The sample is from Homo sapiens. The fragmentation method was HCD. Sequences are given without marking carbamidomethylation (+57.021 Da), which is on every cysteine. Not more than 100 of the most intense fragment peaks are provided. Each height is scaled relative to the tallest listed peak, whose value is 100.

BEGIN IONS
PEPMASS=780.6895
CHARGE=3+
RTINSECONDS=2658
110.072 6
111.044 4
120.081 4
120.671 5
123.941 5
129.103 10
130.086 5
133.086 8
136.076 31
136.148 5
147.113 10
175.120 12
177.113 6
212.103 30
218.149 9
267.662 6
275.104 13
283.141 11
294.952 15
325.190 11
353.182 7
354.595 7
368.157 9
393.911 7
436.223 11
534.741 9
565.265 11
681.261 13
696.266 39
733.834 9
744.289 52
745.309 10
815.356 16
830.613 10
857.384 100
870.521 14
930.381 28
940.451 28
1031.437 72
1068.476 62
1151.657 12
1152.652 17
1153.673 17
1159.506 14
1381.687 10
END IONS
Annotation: 147.113 y1 +K | 218.149 y2 +A | 436.223 y4 +SM | 565.265 y5 +E | 283.141 y5++ | 815.356 y7 +SY | 930.381 y8 +D | 1031.437 y9 +T | 1159.506 y10 +Q | 744.289 b6 | 857.384 b7 +I | 1068.476 b9 +PN | 534.741 b9++ | 129.103 y1-H2O | 130.086 y1-NH3 | 733.834 y13-NH3++ | 212.103 internal PN | 325.190 internal IPN | 368.157 internal THE | 110.072 imm. H | 120.081 imm. F | 136.076 imm. Y
Plausible peptides:
- NDFTHEIPNIQTDSYESMAK (99%)
Mods: none
Formula: C100H150N26O37S
Precursor mass error: +3.9 ppm
Stretches of unproven order: N1-E6, P8-N9, S14-Y15, S17-M18